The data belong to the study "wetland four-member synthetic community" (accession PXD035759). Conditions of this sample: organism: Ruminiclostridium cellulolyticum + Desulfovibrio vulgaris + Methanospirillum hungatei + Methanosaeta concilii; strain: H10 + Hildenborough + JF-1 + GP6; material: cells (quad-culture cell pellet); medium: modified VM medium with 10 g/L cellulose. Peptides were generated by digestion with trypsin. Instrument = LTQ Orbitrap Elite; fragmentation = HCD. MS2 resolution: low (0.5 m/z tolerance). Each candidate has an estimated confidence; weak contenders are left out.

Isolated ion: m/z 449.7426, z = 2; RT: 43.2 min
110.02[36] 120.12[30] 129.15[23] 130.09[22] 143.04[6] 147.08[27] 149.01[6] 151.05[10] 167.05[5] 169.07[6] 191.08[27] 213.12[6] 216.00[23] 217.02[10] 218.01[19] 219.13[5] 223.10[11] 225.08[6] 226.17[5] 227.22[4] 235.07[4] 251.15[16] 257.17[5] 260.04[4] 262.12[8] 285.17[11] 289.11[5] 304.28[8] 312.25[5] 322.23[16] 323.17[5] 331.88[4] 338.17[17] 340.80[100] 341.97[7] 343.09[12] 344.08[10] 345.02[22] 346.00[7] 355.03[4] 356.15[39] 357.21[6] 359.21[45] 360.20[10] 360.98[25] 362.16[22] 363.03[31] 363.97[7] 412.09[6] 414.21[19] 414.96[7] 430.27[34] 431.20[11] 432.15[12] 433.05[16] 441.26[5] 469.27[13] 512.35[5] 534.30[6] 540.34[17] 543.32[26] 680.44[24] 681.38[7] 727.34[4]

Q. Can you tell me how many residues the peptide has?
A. It contains 8 residues.

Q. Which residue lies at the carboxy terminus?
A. K, that is, lysine.

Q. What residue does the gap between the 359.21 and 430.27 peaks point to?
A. The separation is 71.06, consistent with alanine (A) at residue mass 71.04.

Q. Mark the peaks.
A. 147.08 = y1, 262.12 = y2, 359.21 = y3, 430.27 = y4, 543.32 = y5, 680.44 = y6, 340.80 = y6++, 414.21 = y7++, 219.13 = b2, 356.15 = b3, 469.27 = b4, 540.34 = b5, 129.15 = y1-H2O, 338.17 = b3-H2O, 191.08 = a2, 512.35 = a5, 110.02 = H immonium, 120.12 = F immonium, 357.21 = b3 M+1, 360.20 = y3 M+1, 431.20 = y4 M+1, 681.38 = y6 M+1

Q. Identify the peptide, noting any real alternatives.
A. AFHLAPDK
Certainty: confident

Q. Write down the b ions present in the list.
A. b2, b3, b4 and b5.

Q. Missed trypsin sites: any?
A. There are none.

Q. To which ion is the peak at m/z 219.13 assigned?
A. What appears at m/z 219.13 is b2, namely the first 2 residues (AF), charge 1+.